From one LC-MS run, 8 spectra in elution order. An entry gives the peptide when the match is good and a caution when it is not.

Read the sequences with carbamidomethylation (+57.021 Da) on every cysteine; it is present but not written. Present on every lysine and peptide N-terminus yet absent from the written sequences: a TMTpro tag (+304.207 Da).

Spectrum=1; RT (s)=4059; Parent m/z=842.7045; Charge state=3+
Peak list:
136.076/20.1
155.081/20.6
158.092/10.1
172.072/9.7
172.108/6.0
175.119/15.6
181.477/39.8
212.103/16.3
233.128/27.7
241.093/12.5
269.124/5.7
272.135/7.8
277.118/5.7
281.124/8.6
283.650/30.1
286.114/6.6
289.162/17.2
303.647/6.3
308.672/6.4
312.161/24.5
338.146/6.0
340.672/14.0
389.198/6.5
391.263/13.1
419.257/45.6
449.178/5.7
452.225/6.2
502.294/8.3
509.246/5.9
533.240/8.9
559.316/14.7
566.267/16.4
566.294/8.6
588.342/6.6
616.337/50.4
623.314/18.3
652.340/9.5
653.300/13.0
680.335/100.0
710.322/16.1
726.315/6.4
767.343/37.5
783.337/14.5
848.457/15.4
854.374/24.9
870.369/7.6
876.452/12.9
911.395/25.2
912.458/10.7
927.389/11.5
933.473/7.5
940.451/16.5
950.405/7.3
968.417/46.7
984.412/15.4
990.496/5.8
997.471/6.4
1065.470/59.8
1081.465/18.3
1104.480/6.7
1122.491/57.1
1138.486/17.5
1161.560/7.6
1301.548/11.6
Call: unassigned

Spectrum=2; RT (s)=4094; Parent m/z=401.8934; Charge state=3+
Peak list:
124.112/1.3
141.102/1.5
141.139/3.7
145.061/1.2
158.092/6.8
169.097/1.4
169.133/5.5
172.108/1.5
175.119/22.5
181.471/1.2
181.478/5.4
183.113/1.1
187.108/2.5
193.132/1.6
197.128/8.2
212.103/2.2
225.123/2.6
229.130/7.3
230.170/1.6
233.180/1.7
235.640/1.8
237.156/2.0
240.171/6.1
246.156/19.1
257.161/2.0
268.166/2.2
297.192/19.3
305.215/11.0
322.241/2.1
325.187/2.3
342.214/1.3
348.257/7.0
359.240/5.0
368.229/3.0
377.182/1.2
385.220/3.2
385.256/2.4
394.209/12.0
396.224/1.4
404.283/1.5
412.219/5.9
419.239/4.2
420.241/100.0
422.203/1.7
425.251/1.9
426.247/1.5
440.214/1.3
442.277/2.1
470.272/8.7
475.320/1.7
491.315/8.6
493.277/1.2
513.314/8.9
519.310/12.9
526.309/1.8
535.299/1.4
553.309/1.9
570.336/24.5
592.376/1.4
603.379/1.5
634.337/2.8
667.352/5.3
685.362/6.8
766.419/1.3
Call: DVDGAT[-18.0106]LAR (90%)
Molecular formula: C45[13C]7H87N13[15N]2O17
Error: +0.3 ppm
Fragment matches: 158.092: y1-NH3, 169.133: int. T[-18.0106]L-CO, 175.119: y1, 197.128: int. T[-18.0106]L, 212.103: int. GAT[-18.0106], 229.130: y2-NH3, 246.156: y2, 257.161: y5^2+, 268.166: int. AT[-18.0106]L, 305.215: tag ion, 325.187: int. GAT[-18.0106]L, 342.214: y3-NH3, 359.240: y3, 420.241: b1, 425.251: y4-NH3, 442.277: y4, 491.315: a2, 513.314: y5, 519.310: b2, 553.309: y6-NH3, 570.336: y6, 634.337: b3, 667.352: y7-H2O, 685.362: y7, 766.419: y8-H2O

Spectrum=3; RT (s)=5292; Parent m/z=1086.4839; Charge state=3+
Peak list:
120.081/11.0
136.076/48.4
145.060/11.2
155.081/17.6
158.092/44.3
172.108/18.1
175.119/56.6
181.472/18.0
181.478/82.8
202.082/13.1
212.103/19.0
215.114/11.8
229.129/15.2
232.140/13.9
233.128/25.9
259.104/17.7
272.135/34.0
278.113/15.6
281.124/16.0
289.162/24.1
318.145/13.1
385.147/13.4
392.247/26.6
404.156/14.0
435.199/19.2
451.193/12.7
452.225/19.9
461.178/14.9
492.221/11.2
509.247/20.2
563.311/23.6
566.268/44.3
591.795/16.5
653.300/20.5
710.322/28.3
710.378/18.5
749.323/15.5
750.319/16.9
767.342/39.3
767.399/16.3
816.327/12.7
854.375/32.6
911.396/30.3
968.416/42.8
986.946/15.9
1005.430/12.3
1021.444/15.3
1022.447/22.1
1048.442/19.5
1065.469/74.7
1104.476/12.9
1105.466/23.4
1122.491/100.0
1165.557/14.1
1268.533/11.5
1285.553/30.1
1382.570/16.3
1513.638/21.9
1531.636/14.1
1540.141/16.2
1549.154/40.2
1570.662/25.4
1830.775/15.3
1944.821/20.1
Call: SGNFGGSRN[+0.9840]MGGPYGGGNYGPGGSGGSGGYGGR (90%)
Molecular formula: C129[13C]7H198N42[15N]2O48S
Error: -0.1 ppm
Fragment matches: 120.081: immonium F, 136.076: immonium Y, 145.060: int. GS, 155.081: int. GP, 158.092: y1-NH3, 175.119: y1, 202.082: int. GGS, 212.103: int. GGP, 215.114: y2-NH3, 232.140: y2, 259.104: int. GGSG, 272.135: y3-NH3, 278.113: int. NY, 289.162: y3, 318.145: y7-H2O^2+, 392.247: b1, 435.199: y4-NH3, 452.225: y4, 492.221: y5-NH3, 509.247: y5, 563.311: b3, 566.268: y6, 591.795: b9^2+, 653.300: y7, 710.322: y8, 710.378: b4, 750.319: y9-NH3, 767.342: y9, 767.399: b5, 854.375: y10, 911.396: y11, 968.416: y12, 986.946: b18^2+, 1048.442: y13-NH3, 1065.469: y13, 1104.476: y14-H2O, 1105.466: y14-NH3, 1122.491: y14, 1165.557: b9-NH3, 1268.533: y15-NH3, 1285.553: y15, 1382.570: y16-NH3, 1513.638: y18, 1570.662: y19, 1830.775: y21, 1944.821: y23

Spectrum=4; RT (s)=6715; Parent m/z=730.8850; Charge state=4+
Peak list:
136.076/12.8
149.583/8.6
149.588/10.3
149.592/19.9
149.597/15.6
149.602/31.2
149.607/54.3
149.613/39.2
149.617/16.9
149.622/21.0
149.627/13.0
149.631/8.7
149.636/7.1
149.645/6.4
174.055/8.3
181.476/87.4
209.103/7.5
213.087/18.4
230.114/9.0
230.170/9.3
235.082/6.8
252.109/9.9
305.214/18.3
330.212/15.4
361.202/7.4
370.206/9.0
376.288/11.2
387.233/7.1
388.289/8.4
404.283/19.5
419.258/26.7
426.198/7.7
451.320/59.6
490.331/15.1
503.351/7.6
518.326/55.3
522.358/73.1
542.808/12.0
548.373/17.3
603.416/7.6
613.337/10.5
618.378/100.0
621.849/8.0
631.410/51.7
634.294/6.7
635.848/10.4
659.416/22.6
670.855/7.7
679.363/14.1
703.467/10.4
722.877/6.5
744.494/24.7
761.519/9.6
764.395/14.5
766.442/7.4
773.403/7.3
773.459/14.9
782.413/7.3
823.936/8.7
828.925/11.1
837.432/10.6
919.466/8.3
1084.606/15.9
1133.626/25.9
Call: NVIIW[+31.9898]GNHSSTQYPDVNHAK (85%); alternatively something else (15%)
Molecular formula: C117[13C]14H200N32[15N]4O39
Error: -0.5 ppm
Fragment matches: 136.076: immonium Y, 209.103: int. HA, 213.087: int. PD, 230.114: int. TQ, 252.109: int. NH, 305.214: tag ion, 330.212: y3^2+, 387.233: y4^2+, 419.258: b1, 426.198: int. PDVN, 451.320: y1, 490.331: a2, 518.326: b2, 522.358: y2, 542.808: y7^2+, 603.416: a3, 631.410: b3, 634.294: int. PDVNHA, 635.848: b8^2+, 659.416: y3, 670.855: b9-NH3^2+, 679.363: b9^2+, 722.877: b10^2+, 744.494: b4, 764.395: b11-H2O^2+, 773.403: b11^2+, 773.459: y4, 782.413: y11^2+, 828.925: b12-NH3^2+, 837.432: b12^2+, 1084.606: y7, 1133.626: b7

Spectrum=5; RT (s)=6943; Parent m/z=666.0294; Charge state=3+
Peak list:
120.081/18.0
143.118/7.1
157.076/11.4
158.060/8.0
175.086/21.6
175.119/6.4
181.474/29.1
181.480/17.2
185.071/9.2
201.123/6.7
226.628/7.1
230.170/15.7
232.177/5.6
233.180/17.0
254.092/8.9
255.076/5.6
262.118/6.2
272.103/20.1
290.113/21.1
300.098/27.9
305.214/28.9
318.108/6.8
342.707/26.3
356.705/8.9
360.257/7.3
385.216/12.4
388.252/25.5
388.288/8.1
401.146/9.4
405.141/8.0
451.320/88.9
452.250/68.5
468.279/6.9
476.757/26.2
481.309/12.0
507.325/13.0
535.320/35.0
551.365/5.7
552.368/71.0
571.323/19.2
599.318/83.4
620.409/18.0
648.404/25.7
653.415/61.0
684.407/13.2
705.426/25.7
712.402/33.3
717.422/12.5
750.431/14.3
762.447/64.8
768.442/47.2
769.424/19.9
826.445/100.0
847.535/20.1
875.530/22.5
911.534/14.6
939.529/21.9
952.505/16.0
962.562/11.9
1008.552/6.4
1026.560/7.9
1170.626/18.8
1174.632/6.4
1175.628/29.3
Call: M[+15.9949]FIGGLSW[+15.9949]DTTK (90%)
Molecular formula: C78[13C]14H144N16[15N]4O26S
Error: +1.6 ppm
Fragment matches: 120.081: immonium F, 201.123: int. LS, 262.118: int. SW[+15.9949]-CO, 272.103: int. SW[+15.9949]-H2O, 290.113: int. SW[+15.9949], 305.214: tag ion, 318.108: int. W[+15.9949]D, 405.141: int. SW[+15.9949]D, 451.320: y1, 452.250: b1, 476.757: y5-H2O^2+, 535.320: b2-CH4SO, 552.368: y2, 571.323: a2, 599.318: b2, 648.404: b3-CH4SO, 653.415: y3, 684.407: a3, 705.426: b4-CH4SO, 712.402: b3, 750.431: y4-H2O, 762.447: b5-CH4SO, 768.442: y4, 769.424: b4, 826.445: b5, 875.530: b6-CH4SO, 911.534: a6, 939.529: b6, 952.505: y5-H2O, 962.562: b7-CH4SO, 1008.552: b7-H2O, 1026.560: b7, 1170.626: y7

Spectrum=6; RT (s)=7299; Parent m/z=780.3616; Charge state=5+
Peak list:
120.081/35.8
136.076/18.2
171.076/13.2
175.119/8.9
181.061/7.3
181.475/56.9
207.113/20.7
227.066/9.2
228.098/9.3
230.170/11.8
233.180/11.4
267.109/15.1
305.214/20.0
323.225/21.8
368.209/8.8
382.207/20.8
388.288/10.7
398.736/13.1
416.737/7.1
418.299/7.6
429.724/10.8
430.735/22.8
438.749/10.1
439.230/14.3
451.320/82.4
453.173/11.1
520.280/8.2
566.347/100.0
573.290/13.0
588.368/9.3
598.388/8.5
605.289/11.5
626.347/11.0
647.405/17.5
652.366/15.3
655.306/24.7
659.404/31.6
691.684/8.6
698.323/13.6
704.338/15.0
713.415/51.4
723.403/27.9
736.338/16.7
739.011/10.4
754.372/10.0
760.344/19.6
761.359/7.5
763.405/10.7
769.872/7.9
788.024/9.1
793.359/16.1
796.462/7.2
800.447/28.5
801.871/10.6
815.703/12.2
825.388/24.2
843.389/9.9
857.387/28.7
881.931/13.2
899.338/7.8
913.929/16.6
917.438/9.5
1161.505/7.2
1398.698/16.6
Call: M[+15.9949]TVAHMW[+31.9898]FDNQIHEADTTEDQSGTSFDK (80%); alternatively M[+15.9949]TVAHM[+31.9898]WFDNQIHEADTTEDQSGTSFDK (10%)
The site of the modification is ambiguous.
Fragment matches (best match): 120.081: immonium F, 267.109: int. HE, 305.214: tag ion, 430.735: b5^2+, 451.320: y1, 453.173: int. HEAD, 566.347: y2, 588.368: b3-CH4SO, 605.289: b7^2+, 652.366: b3, 655.306: b13^3+, 659.404: b4-CH4SO, 698.323: b14^3+, 713.415: y3, 723.403: b4, 736.338: b9^2+, 760.344: b16^3+, 793.359: b10^2+, 796.462: b5-CH4SO, 800.447: y4, 801.871: y12-NH3^2+, 857.387: b11^2+, 913.929: b12^2+

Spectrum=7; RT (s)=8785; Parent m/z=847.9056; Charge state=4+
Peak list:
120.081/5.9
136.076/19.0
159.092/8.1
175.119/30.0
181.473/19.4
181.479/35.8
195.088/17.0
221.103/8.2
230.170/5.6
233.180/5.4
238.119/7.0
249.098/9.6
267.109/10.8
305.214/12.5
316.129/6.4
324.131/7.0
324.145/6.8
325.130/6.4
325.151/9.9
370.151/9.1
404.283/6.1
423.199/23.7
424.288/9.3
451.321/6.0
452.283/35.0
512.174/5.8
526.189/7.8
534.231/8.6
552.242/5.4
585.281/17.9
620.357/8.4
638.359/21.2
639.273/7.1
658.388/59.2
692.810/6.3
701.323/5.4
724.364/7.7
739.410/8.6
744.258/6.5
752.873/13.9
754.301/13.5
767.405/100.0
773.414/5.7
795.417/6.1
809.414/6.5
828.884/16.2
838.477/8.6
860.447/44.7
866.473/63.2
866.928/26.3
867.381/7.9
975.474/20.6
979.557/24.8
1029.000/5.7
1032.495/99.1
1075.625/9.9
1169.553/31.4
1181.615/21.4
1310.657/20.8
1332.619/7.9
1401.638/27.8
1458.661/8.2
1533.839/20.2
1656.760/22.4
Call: FWEVISDEHGIDPTGS[-18.0106]YHGDSDLQLER (90%)
Molecular formula: C144[13C]7H219N37[15N]2O50
Error: -1.0 ppm
Fragment matches: 120.081: immonium F, 136.076: immonium Y, 159.092: immonium W, 175.119: y1, 195.088: int. HG, 249.098: int. EH-H2O, 267.109: int. EH, 305.214: tag ion, 316.129: int. WE, 324.131: int. EHG, 325.151: int. PTGS[-18.0106], 370.151: int. S[-18.0106]YH, 423.199: int. HGID, 424.288: a1, 452.283: b1, 585.281: y10^2+, 620.357: b2-H2O, 638.359: b2, 658.388: y5, 692.810: y12-NH3^2+, 701.323: y12^2+, 724.364: b9^2+, 739.410: a3, 752.873: b10^2+, 767.405: b3, 773.414: y6, 809.414: b11^2+, 828.884: y15^2+, 838.477: a4, 860.447: y7, 866.473: b4, 866.928: b12^2+, 975.474: y8, 979.557: b5, 1029.000: b16^2+, 1032.495: y9, 1169.553: y10, 1181.615: b7, 1310.657: b8, 1332.619: y11, 1401.638: y12, 1458.661: y13, 1656.760: y15

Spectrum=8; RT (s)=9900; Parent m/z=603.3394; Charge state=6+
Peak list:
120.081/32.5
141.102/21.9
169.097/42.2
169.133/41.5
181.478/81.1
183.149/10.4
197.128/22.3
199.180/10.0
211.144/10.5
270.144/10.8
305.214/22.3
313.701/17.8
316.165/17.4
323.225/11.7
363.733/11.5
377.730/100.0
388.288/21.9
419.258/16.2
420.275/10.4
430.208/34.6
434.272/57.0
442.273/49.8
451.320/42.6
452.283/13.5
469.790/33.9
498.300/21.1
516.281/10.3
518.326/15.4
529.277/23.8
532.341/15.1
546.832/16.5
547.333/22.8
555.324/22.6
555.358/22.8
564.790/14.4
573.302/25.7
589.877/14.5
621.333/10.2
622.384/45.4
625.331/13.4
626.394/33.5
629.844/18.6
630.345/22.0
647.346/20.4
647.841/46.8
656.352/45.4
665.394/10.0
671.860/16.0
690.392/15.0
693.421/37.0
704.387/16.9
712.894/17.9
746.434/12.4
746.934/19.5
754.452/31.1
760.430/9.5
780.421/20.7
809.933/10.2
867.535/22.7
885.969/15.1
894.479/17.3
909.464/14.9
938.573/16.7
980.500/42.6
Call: no reliable match

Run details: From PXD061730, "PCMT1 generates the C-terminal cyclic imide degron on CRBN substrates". Species in the dataset: Homo sapiens and Mus musculus. Recorded for this sample: run type: fraction series; material: hippocampus; tmt channels: wild type and Crbn knockout mice (4 each); fraction: 10. The protease here was trypsin. Peptides were fragmented with HCD and the spectra were recorded on Orbitrap Eclipse.